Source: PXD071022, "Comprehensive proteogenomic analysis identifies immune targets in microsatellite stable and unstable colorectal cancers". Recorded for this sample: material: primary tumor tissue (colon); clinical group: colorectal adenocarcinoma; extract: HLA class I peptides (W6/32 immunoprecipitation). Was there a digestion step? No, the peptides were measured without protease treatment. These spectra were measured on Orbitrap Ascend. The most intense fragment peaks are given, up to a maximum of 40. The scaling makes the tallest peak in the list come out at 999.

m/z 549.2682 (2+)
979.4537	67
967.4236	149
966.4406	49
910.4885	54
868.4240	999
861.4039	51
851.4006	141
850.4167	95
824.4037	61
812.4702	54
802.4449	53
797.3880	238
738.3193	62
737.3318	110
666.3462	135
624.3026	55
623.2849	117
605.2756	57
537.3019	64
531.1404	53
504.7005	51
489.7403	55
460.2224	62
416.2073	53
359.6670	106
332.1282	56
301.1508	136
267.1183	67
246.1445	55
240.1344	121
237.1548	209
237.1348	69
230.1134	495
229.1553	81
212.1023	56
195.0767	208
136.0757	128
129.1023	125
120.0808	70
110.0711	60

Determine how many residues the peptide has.
Peptide length = 9 residues.

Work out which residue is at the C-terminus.
Leucine or isoleucine [L/I].

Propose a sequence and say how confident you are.
TQAMEKYNI
Chance of being right: 99%
Other possibilities: none in contention

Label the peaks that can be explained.
136.0757 → imm Y
212.1023 → b2-18
230.1134 → b2
246.1445 → y2
301.1508 → b3
332.1282 → internal AME
460.2224 → internal AMEK
489.7403 → y8-18^2
537.3019 → y4
666.3462 → y5
797.3880 → y6
850.4167 → y7-18
851.4006 → y7-17
868.4240 → y7
966.4406 → b8
979.4537 → y8-17

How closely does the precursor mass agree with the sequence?
Error -0.4 ppm vs. calculated m/z 549.2684.

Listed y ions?
y2, y4, y5, y6 and y7.

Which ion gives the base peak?
The ion y7 gives the peak at m/z 868.4240; it corresponds to the last 7 residues (AMEKYNI), charge 1+.

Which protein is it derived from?
Dynein light chain 2, cytoplasmic (DYNLL2, Q96FJ2), residues 26 to 34.